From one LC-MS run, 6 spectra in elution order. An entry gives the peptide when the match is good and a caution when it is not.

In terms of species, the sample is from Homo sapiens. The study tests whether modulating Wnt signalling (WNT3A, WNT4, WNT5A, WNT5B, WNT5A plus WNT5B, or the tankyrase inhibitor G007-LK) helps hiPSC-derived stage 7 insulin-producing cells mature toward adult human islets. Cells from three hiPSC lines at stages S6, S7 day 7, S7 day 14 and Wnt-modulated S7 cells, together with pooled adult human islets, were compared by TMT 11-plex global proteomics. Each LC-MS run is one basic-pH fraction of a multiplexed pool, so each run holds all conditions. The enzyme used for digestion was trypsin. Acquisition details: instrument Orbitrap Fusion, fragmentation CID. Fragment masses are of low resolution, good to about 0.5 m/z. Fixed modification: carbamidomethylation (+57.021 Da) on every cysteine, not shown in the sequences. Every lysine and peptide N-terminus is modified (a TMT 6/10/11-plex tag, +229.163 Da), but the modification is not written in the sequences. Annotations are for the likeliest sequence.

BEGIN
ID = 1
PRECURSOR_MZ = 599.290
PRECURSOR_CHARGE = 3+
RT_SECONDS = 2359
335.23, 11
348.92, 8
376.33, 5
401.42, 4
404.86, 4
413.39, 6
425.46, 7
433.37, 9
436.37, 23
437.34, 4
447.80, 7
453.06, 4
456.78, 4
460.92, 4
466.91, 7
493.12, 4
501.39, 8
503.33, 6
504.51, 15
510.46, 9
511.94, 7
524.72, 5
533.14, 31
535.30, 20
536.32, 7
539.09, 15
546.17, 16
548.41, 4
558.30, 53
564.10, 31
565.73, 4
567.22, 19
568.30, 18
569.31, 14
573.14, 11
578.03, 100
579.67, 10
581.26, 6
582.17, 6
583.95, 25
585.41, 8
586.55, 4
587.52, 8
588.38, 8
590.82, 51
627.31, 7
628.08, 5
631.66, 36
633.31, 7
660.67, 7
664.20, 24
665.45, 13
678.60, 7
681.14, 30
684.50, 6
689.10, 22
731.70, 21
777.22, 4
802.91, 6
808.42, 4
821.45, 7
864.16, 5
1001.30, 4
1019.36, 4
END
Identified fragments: 335.23 is y2 +CR | 436.37 is y3 +T | 535.30 is y4 +V | 664.20 is y5 +E | 510.46 is b8++ | 567.22 is b9++ +L | 631.66 is b10++ +E | 681.14 is b11++ +V | 731.70 is b12++ +T | 437.34 is y3 13C | 536.32 is y4 13C
Shortlist:
* GP[Oxidation]SGCVESLEVTCR (35%)
* something unlisted (65%)
Neutral mass: 1794.848 Da

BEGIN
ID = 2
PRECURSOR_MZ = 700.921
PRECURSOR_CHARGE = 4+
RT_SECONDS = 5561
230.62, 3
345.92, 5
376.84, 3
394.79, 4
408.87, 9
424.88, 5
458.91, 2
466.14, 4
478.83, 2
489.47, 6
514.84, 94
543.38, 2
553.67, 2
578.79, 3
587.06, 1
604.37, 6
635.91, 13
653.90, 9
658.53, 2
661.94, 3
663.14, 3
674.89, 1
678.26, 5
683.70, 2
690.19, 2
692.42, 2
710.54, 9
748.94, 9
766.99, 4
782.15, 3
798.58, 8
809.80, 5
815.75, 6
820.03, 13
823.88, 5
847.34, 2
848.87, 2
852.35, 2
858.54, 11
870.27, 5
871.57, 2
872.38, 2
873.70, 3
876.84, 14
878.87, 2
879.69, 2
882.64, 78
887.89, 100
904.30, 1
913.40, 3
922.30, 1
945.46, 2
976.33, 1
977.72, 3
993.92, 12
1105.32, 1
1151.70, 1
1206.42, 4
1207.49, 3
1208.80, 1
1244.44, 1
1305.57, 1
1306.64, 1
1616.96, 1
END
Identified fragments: 424.88 is y3++ +N[Deamidated]KK | 977.72 is y4 +E | 489.47 is y4++ | 604.37 is y6++ +TE | 653.90 is y7++ +V | 710.54 is y8++ +L | 766.99 is y9++ +I | 823.88 is y10++ +N | 887.89 is y12++ +GA | 993.92 is y14++ +PN | 782.15 is y15+++ +K | 798.58 is b3-NH3
Shortlist:
* DLKPNGANILVTEEN[Deamidated]KK (95%)
Formula: C113[13C]16H218N26[15N]4O37 | Neutral mass: 2799.655 Da

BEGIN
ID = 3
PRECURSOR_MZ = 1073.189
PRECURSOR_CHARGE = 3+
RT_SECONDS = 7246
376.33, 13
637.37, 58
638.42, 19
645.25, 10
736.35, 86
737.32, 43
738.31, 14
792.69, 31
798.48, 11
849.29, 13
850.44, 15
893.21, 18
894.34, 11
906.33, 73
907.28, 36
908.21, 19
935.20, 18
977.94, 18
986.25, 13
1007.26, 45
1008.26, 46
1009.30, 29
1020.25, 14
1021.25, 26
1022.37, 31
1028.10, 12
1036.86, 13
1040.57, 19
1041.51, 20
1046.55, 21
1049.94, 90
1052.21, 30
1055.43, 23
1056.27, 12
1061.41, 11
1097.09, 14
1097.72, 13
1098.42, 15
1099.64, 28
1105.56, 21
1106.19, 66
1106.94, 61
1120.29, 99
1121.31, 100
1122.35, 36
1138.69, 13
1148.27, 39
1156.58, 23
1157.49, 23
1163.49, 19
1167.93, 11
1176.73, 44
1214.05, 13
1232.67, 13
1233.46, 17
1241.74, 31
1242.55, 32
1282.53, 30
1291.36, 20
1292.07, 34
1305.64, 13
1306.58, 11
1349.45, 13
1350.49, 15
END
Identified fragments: 376.33 is y1 +K | 637.37 is y3 +CT | 736.35 is y4 +V | 849.29 is y5 +I | 906.33 is y6 +G | 1007.26 is y7 +T | 1120.29 is y8 +L | 1305.64 is y10 +GQ | 935.20 is y14++ | 1098.42 is y17++ +VNN | 1163.49 is y18++ +Q[Deamidated] | 645.25 is b4 | 893.21 is b6 +FT | 1022.37 is b7 +Q[Deamidated] | 1121.31 is b8 +V | 1349.45 is b10 +NN | 1049.94 is b16++ | 1106.19 is b17++ +L | 1156.58 is b18++ +T | 1241.74 is b20++ +GI | 1291.36 is b21++ +V | 1097.09 is b17-H2O++ | 1232.67 is b20-H2O++ | 638.42 is y3 13C | 737.32 is y4 13C | 894.34 is b6 13C | 907.28 is y6 13C | 1122.35 is b8 13C | 1306.58 is y10 13C
Shortlist:
* TGPCFTQ[Deamidated]VNNQM[Oxidation]CQGQLTGIVCTK (45%)
* TGPCFTQVNN[Deamidated]QM[Oxidation]CQGQLTGIVCTK (15%)
* TGPCFTQVN[Deamidated]NQM[Oxidation]CQGQLTGIVCTK (10%)
* something unlisted (30%)
The site of the modification is ambiguous.
Neutral mass: 3216.545 Da

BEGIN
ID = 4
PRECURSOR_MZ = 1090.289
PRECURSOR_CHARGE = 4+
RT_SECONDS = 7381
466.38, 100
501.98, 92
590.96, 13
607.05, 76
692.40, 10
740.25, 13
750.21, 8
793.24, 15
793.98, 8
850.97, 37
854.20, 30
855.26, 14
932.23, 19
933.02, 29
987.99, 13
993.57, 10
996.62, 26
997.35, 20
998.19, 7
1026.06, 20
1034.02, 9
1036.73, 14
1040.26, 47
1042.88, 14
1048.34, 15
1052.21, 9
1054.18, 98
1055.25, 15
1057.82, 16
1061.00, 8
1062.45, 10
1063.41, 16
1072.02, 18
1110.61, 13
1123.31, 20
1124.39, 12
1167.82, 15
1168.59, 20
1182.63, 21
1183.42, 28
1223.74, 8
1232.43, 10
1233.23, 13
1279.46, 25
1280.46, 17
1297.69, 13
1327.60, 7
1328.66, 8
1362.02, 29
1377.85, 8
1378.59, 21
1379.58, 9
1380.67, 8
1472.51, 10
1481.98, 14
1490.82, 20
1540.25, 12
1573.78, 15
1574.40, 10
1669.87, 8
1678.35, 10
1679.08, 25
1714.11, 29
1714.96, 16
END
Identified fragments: 466.38 is y4++ | 501.98 is y5++ +A | 607.05 is y7++ +PI | 692.40 is y9++ +GN | 750.21 is y10++ +D | 850.97 is y12++ +DS | 1110.61 is y16++ | 1232.43 is y18++ +ED | 1362.02 is y20++ +EE | 740.25 is b4 | 854.20 is b5 +N | 1052.21 is b7 +PT | 1123.31 is b8 +A | 1279.46 is b10 +GV | 1378.59 is b11 +V | 1183.42 is b19++ | 1678.35 is b28++ | 1714.11 is b29++ +A | 1168.59 is y28+++ or y17++ | 855.26 is b5 13C | 1124.39 is b8 13C | 1280.46 is b10 13C | 1379.58 is b11 13C
Shortlist:
* YM[Oxidation]AENPTAGVVQEEEEDNLEYDSDGNPIAPTKK with an M+1 precursor (30%)
* YM[Oxidation]AENPTAGVVQEEEEDN[Deamidated]LEYDSDGNPIAPTKK (25%)
* YM[Oxidation]AENPTAGVVQEEEEDNLEYDSDGN[Deamidated]PIAPTKK (15%)
* something unlisted (30%)
Neutral mass: 4357.127 Da (M+1 peak)

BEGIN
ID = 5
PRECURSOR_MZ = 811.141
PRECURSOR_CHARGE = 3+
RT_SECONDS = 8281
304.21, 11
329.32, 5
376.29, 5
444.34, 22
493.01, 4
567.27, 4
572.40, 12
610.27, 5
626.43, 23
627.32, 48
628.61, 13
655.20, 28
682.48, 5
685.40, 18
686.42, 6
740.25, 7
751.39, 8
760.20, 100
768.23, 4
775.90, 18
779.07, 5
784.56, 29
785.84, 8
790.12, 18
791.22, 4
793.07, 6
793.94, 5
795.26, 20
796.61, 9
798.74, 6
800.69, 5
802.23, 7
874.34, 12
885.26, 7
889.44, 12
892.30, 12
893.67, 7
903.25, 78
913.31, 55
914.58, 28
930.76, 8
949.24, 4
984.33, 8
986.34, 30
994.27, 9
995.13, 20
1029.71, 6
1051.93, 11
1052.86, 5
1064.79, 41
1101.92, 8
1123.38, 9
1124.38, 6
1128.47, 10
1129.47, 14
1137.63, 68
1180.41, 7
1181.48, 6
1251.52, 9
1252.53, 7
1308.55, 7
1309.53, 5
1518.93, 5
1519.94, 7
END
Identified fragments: 304.21 is y2 +ER | 627.32 is y5 +PPE | 493.01 is y6++ +K | 626.43 is y9++ +PGL | 655.20 is y10++ +G | 1518.93 is y12 +PL | 760.20 is y12++ | 874.34 is y14++ +VE | 930.76 is y15++ +L | 1051.93 is y17++ +DQ | 329.32 is b1 +V | 444.34 is b2 +D | 572.40 is b3 +Q | 685.40 is b4 +L | 784.56 is b5 +V | 903.25 is b13++ | 1064.79 is b16++ +PPE | 1129.47 is b17++ +E | 610.27 is y5-NH3 | 1137.63 is y8-NH3 | 686.42 is b4 13C
Shortlist:
* VDQLVEPLGPGLKPPEER (99%)
Formula: C104[13C]8H185N25[15N]2O32 | Neutral mass: 2430.401 Da

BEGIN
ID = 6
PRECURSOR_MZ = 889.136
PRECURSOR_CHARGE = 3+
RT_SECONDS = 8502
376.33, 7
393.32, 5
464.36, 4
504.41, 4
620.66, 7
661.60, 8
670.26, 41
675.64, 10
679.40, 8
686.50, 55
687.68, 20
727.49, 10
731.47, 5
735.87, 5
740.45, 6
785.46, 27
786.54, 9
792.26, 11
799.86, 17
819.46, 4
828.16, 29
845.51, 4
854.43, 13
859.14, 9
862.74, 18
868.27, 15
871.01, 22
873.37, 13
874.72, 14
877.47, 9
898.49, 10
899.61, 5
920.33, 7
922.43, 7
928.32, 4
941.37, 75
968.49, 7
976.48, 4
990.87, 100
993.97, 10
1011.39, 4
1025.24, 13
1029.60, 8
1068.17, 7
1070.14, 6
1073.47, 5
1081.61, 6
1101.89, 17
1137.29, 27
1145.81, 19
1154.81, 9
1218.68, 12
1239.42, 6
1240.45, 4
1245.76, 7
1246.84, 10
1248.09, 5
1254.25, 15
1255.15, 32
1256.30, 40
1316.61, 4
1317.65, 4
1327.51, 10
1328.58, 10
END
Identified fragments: none made
Shortlist: no reliable match
Neutral mass: 2664.386 Da